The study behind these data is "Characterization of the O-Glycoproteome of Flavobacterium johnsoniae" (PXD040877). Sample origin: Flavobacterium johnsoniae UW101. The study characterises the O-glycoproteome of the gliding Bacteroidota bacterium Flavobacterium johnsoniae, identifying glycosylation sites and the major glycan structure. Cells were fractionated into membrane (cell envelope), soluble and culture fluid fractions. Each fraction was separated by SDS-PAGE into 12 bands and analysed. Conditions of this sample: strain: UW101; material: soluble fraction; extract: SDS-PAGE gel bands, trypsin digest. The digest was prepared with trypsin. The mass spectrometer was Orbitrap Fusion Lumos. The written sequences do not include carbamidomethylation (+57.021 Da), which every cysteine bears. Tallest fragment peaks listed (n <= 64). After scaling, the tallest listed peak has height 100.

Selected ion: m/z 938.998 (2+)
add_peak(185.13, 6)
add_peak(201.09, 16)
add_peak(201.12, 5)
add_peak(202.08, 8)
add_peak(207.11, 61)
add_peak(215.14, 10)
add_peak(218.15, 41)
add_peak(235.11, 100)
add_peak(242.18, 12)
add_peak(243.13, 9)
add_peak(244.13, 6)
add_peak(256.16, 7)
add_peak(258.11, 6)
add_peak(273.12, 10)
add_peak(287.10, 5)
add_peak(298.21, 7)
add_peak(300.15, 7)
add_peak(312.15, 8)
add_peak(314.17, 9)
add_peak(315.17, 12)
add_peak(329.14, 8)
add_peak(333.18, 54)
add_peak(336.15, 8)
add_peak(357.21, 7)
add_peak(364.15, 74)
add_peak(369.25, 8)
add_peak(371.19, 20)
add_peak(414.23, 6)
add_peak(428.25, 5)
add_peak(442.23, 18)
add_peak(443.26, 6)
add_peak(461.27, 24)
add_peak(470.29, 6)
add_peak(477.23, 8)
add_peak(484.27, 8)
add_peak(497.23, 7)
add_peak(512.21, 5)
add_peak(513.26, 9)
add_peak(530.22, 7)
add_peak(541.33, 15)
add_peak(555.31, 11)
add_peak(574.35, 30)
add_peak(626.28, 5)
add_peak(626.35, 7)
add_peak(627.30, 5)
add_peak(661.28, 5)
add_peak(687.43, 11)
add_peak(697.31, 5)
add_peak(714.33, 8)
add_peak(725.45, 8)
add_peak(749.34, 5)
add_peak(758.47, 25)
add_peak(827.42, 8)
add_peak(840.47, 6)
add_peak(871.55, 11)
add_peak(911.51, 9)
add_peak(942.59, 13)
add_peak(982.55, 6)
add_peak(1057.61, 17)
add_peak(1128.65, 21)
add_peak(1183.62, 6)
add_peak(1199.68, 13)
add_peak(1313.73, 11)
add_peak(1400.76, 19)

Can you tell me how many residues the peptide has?
Its length is 18 residues.

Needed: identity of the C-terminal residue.
Lysine [K].

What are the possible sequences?
YAELSNAADAIAILKDAK
Est. probability: 0.99
Next best: none found

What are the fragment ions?
185.13 is internal AI, 201.09 is internal AE, 201.12 is y2-NH3, 202.08 is internal SN, 207.11 is a2, 215.14 is internal EL-CO, 218.15 is y2, 235.11 is b2, 242.18 is internal LK, 243.13 is internal EL, 244.13 is internal KD, 256.16 is internal AIA, 258.11 is internal AAD, 273.12 is internal SNA, 298.21 is internal IAI, 300.15 is internal DAI, 314.17 is internal AEL, 315.17 is y3-H2O, 329.14 is internal AADA, 333.18 is y3, 336.15 is a3, 357.21 is internal LKD, 364.15 is b3, 369.25 is internal AIAI, 371.19 is internal ADAI, 428.25 is internal LKDA, 443.26 is y4-H2O, 461.27 is y4, 470.29 is internal ILKD, 477.23 is b4, 574.35 is y5, 661.28 is b6-NH3, 687.43 is y6, 749.34 is b7, 758.47 is y7, 871.55 is y8, 942.59 is y9, 1057.61 is y10, 1128.65 is y11, 1199.68 is y12, 1313.73 is y13, 1400.76 is y14

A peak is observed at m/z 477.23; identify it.
The peak at m/z 477.23 is b4: the first 4 residues (YAEL), charge 1+.

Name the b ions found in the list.
b2, b3, b4 and b7.